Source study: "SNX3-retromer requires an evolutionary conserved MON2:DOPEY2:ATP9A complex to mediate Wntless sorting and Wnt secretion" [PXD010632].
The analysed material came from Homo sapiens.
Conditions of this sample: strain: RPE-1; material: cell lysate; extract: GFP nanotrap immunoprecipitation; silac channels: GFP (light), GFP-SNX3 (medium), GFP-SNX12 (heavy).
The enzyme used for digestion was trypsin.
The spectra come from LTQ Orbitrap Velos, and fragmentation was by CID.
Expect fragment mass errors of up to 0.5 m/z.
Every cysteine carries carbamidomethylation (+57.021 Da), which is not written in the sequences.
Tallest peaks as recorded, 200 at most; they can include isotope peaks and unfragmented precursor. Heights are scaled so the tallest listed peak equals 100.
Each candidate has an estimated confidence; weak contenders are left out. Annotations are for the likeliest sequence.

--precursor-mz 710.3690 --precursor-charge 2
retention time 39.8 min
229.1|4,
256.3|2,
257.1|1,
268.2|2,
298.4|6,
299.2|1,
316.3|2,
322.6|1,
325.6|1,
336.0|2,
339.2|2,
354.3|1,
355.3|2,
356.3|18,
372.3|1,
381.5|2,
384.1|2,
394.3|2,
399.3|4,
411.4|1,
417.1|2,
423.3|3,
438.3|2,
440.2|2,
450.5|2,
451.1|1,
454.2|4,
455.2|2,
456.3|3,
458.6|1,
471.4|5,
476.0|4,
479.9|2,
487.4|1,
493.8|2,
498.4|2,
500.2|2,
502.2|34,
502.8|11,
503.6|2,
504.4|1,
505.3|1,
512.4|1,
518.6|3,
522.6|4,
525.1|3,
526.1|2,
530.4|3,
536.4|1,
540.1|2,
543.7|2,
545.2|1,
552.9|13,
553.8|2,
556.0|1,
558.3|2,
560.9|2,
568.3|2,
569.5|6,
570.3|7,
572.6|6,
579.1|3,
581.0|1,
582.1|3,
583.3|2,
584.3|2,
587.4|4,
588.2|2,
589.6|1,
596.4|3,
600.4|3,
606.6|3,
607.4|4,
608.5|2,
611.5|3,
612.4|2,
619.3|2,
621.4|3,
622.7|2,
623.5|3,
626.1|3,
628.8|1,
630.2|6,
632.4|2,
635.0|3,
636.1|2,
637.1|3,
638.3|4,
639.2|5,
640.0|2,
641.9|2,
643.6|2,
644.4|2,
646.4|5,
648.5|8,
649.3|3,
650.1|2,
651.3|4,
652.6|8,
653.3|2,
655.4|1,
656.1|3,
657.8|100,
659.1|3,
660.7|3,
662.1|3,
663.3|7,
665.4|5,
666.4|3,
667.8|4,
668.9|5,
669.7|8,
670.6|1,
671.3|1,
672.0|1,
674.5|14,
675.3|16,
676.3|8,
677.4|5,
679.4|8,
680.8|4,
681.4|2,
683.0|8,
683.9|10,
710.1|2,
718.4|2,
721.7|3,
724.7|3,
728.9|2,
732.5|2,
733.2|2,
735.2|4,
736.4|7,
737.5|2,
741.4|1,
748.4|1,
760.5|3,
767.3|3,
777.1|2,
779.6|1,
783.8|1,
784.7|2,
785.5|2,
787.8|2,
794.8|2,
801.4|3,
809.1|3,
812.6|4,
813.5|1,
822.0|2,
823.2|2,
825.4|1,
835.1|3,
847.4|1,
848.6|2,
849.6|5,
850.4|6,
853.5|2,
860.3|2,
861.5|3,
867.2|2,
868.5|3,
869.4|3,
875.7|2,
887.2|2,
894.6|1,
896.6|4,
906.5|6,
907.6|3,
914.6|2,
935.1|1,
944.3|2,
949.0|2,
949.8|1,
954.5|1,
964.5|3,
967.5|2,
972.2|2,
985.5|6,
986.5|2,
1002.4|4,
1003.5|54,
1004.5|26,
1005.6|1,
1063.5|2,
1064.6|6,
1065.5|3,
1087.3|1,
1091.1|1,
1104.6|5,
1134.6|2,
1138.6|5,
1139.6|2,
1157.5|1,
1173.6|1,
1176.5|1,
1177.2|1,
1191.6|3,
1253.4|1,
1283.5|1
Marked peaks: 356.3 y4, 607.4 y6 +K[Label:13C(6)15N(2)]D, 736.4 y7 +E, 906.5 y9 +GL, 1003.5 y10 +P, 502.2 y10++, 1104.6 y11 +T, 552.9 y11++, 229.1 b2 +DL, 1064.6 b10, 718.4 y7-H2O, 985.5 y10-H2O, 608.5 y6 isotope, 737.5 y7 isotope, 907.6 y9 isotope, 1004.5 y10 isotope, 1065.5 b10 isotope
Likeliest peptide: DLSTPGLEK[Label:13C(6)15N(2)]DSGGK[Label:13C(6)15N(2)]
Conf.: confident, 99%
Also possible: none
Modified residues: a heavy SILAC label on K9 and a heavy SILAC label on K14
Chemical formula: C46[13C]12H98N12[15N]4O24
Mass error: +0.7 ppm
Explained intensity: 24%
Precursor neutral mass: 1418.723 Da